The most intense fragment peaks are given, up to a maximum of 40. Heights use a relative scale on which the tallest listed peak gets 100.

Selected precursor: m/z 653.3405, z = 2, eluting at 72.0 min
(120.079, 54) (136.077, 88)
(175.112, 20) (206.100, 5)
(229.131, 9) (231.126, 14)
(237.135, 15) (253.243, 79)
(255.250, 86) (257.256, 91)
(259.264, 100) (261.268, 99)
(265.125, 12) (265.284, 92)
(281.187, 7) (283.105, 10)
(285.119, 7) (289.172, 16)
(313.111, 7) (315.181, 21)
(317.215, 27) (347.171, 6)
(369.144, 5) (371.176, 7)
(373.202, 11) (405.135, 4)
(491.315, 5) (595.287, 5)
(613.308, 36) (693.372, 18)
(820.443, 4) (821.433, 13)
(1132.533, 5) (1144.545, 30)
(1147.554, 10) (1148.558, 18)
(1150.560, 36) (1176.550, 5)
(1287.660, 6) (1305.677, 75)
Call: (+304.21)-SVSDQFYR
Reliability: strong
Modifications: a TMTpro tag on the N-terminus
Molecular formula: C52[13C]7H89N13[15N]2O18
Monoisotopic mass: 1304.6686 Da
Share of listed intensity explained: 25%
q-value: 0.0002
Measured neutral mass: 1304.666 Da
Order not fixed by the main ion series: S1-V2, S3-D4, F6-R8
Fragment annotation:
| m/z | ion |
|---|---|
| 120.08 | F immonium |
| 136.08 | Y immonium |
| 491.32 | b2 |
| 613.31 | y4 |
| 693.37 | b4 |
| 821.43 | b5 |
| 1305.68 | precursor |

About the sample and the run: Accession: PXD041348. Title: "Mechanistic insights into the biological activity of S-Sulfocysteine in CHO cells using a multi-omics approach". Material from Cricetulus griseus was analysed. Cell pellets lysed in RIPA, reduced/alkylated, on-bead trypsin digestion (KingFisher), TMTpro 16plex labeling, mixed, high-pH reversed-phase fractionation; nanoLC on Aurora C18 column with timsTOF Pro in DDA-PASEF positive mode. Conditions of this sample: run type: fraction series; strain: CHO-K1 GS; material: cells; extract: tryptic peptides, high pH reversed-phase fraction; fraction: fraction 2. The peptides result from digestion with trypsin. Mass spectrometer used: timsTOF Pro.